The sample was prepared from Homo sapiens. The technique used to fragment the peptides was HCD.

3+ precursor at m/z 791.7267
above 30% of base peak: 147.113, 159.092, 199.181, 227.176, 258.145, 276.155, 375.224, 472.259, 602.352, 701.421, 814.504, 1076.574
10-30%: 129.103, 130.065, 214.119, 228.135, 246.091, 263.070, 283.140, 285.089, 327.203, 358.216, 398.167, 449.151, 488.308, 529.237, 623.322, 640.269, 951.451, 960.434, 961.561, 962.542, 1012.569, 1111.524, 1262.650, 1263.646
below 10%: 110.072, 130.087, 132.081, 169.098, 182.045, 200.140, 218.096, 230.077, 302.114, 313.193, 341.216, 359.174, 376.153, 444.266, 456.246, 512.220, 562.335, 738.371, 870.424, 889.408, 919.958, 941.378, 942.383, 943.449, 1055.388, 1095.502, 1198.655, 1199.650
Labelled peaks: y1 +K (147.113), y2 +E (276.155), y3 +V (375.224), y4 +I (488.308), y5 +N (602.352), y6 +V (701.421), y7 +L (814.504), y9 +DM[+15.9949] (1076.574), y10 +W (1262.650), y17²⁺ (951.451), b2 +LL (227.176), b3 +M (358.216), b4 +N (472.259), b11 (1111.524), y1-H2O (129.103), y1-NH3 (130.087), y2-H2O (258.145), y9-CH4SO (1012.569), y10-CH4SO (1198.655), b6-NH3 (623.322), a2 (199.181), a4 (444.266), internal-PA (169.098), internal-NI-CO (200.140), internal-VN (214.119), internal-MN-CO (218.096), internal-NI (228.135), internal-ND (230.077), internal-MN (246.091), internal-DM[+15.9949] (263.070), internal-NPA (283.140), internal-WD (302.114), internal-LVN (327.203), internal-LMN (359.174), internal-DM[+15.9949]L (376.153), internal-PAND (398.167), internal-WDM[+15.9949] (449.151), internal-NIVE (456.246), immonium W (159.092), y10-CH4SO iso1 (1199.650), y10 iso1 (1263.646)
Peptide matches:
- LLMNPANDGGQWDM[+15.9949]LVNIVEK | almost certain
PTMs: oxidation on M14 | Calculated monoisotopic mass: 2372.1505 Da | Mass error: +3.3 ppm | Explained intensity: 81% | Protein's organism: Homo sapiens | Precursor neutral mass: 2372.158 Da | Order taken from the database: P5-Q11, D13-M14